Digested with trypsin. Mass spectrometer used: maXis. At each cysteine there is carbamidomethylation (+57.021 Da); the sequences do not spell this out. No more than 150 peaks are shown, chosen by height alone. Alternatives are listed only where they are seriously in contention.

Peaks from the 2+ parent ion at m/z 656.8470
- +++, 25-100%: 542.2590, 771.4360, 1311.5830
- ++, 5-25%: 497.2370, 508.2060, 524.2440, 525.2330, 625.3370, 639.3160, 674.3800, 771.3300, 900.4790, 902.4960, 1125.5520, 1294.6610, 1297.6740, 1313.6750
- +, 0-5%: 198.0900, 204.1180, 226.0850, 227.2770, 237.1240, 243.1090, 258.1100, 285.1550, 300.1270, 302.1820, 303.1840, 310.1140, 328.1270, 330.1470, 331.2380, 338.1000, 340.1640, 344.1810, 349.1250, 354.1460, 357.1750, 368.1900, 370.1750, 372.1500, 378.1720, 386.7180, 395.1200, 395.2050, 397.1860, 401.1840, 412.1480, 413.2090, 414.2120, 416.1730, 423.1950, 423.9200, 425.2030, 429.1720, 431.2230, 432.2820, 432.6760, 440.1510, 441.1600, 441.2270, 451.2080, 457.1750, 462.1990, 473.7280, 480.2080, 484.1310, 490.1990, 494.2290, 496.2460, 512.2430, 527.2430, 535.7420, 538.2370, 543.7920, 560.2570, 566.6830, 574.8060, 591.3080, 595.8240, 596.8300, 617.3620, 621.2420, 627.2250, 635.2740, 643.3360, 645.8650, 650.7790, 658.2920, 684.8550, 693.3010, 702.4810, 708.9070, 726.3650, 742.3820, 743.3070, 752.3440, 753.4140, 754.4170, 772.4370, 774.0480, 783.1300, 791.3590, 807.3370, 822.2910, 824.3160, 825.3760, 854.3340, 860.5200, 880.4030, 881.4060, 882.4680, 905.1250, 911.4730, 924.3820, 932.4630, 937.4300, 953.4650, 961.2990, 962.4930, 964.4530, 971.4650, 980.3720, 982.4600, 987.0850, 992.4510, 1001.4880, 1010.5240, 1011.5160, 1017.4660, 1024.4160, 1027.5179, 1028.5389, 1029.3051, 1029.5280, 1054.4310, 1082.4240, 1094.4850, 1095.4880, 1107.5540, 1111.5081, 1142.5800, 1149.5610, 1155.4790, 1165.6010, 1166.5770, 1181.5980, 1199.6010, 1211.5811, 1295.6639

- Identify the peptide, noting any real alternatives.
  {"LGNQEPGGQTALK": "99%"}

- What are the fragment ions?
  331.2380 is y(3); 432.2820 is y(4); 617.3620 is y(6); 674.3800 is y(7); 771.4360 is y(8); 900.4790 is y(9); 1028.5389 is y(10); 1142.5800 is y(11); 1199.6010 is y(12); 285.1550 is b(3); 413.2090 is b(4); 542.2590 is b(5); 639.3160 is b(6); 982.4600 is b(10); 1166.5770 is b(12); 882.4680 is y(9)-H2O; 1010.5240 is y(10)-H2O; 1011.5160 is y(10)-NH3; 1125.5520 is y(11)-NH3; 1181.5980 is y(12)-H2O; 591.3080 is y(12)-H2O²⁺; 395.2050 is b(4)-H2O; 524.2440 is b(5)-H2O; 525.2330 is b(5)-NH3; 964.4530 is b(10)-H2O; 1149.5610 is b(12)-NH3; 243.1090 is internal NQ; 258.1100 is internal QE; 340.1640 is internal PGGQ; 372.1500 is internal NQE; 429.1720 is internal GNQE; 512.2430 is internal PGGQTA; 772.4370 is y(8) M+1